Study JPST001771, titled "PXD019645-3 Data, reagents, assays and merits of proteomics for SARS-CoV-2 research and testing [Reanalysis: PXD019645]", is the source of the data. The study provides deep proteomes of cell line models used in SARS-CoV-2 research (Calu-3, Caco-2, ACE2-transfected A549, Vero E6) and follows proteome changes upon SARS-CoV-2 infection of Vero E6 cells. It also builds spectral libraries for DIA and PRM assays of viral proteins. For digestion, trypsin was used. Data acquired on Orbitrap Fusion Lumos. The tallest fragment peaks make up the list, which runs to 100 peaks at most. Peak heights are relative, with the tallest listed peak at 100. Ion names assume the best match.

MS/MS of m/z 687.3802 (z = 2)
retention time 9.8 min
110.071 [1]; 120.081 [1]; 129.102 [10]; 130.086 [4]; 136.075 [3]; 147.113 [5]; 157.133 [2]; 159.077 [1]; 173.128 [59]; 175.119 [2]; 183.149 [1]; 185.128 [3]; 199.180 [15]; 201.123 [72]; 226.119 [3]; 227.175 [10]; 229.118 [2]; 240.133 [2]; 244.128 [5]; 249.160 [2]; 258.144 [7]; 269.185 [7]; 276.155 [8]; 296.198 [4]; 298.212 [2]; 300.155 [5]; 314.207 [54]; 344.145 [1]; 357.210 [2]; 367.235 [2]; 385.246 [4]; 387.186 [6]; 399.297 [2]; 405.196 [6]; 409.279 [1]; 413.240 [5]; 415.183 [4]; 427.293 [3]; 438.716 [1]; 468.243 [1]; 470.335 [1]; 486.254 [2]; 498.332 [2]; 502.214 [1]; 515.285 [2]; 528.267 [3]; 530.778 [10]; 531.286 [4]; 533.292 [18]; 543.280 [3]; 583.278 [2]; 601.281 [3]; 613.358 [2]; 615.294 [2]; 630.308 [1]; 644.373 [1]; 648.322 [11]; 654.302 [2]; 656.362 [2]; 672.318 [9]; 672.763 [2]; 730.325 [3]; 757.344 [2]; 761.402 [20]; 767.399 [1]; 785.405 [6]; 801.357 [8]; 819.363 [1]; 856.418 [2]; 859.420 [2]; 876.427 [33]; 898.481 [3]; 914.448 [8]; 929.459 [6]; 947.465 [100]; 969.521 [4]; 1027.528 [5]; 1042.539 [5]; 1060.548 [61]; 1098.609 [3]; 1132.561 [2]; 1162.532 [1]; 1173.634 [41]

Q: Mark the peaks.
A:
- 147.113: y1+
- 276.155: y2+
- 405.196: y3+
- 533.292: y4+
- 648.322: y5+
- 761.402: y6+
- 876.427: y7+
- 438.716: y7++
- 947.465: y8+
- 1060.548: y9+
- 530.778: y9++
- 1173.634: y10+
- 201.123: b2+
- 314.207: b3+
- 427.293: b4+
- 498.332: b5+
- 613.358: b6+
- 1098.609: b10+
- 129.102: y1-H2O+
- 130.086: y1-NH3+
- 258.144: y2-H2O+
- 387.186: y3-H2O+
- 515.285: y4-H2O+
- 630.308: y5-H2O+
- 929.459: y8-H2O+
- 1042.539: y9-H2O+
- 296.198: b3-H2O+
- 409.279: b4-H2O+
- 173.128: a2+
- 399.297: a4+
- 470.335: a5+
- 157.133: internal-LA-CO
- 185.128: internal-LA
- 199.180: internal-LL-CO
- 227.175: internal-LL
- 229.118: internal-DL
- 244.128: internal-DK
- 298.212: internal-LLA
- 300.155: internal-LAD
- 344.145: internal-DLD
- 357.210: internal-LDK
- 413.240: internal-LLAD
- 415.183: internal-ADLD
- 486.254: internal-LDKE
- 502.214: internal-DKEE

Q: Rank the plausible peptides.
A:
1. SLLLADLDKEEK (99%)

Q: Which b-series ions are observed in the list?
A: b2, b3, b4, b5, b6 and b10.

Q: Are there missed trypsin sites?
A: Missed cleavages: 1; C-terminal to K9.